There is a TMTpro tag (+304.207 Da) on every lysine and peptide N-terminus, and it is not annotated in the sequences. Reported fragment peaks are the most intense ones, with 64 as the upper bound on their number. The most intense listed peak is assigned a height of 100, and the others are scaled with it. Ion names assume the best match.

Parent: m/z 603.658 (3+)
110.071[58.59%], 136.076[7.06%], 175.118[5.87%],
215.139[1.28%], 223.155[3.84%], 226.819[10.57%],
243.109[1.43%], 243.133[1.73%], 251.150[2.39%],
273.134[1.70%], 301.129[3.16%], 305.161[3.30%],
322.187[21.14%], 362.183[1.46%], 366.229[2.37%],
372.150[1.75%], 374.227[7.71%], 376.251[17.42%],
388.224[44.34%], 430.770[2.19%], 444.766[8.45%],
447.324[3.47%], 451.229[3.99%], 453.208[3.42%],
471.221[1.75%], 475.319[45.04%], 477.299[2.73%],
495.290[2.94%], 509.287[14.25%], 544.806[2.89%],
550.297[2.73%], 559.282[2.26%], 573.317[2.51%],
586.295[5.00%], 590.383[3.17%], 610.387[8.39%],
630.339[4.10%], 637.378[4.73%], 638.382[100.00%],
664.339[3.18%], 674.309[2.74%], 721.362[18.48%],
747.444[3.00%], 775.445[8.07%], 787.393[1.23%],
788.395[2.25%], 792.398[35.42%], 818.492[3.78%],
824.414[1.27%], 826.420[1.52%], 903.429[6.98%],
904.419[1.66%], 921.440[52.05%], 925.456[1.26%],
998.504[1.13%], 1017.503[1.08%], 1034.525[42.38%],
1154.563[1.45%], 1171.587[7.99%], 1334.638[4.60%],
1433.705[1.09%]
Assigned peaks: 110.07 (immonium H), 136.08 (immonium Y), 175.12 (y1), 215.14 (int LE-CO), 223.16 (int HL-CO), 243.11 (int AGN), 243.13 (int LE), 251.15 (int HL), 273.13 (int YH-CO), 301.13 (int YH), 305.16 (y2-NH3), 322.19 (y2), 372.15 (int EAGN), 376.25 (b1), 388.22 (b4^2+), 444.77 (b5^2+), 447.32 (a2), 451.23 (y3), 475.32 (b2), 509.29 (b6^2+), 544.81 (b7^2+), 550.30 (y4), 573.32 (b8^2+), 586.30 (y10^2+), 610.39 (a3), 630.34 (b9^2+), 638.38 (b3), 664.34 (y5), 721.36 (y6), 747.44 (a4), 775.45 (b4), 792.40 (y7), 903.43 (y8-H2O), 904.42 (y8-NH3), 921.44 (y8), 1017.50 (y9-NH3), 1034.53 (y9), 1154.56 (y10-NH3), 1171.59 (y10), 1334.64 (y11), 1433.71 (y12)
Likeliest peptide: AVYHLEAGNVEFR
Posterior probability: 0.99
Formula: C76[13C]7H126N20[15N]2O23
Explained intensity: 90%
Bond coverage: 12 of 12
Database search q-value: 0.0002
Protein: carbonic anhydrase (Bd1735, Q6MMA1)
Observed mass: 1807.952 Da

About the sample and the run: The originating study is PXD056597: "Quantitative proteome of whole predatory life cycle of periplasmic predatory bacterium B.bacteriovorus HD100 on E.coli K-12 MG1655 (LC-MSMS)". This sample is of Bdellovibrio bacteriovorus HD100 origin. Recorded for this sample: strain: HD100 and K-12 MG1655; material: cell pellet; genotype: wild type; medium: Ca/HEPES buffer. Digestion: trypsin. The instrument was Orbitrap Fusion Lumos.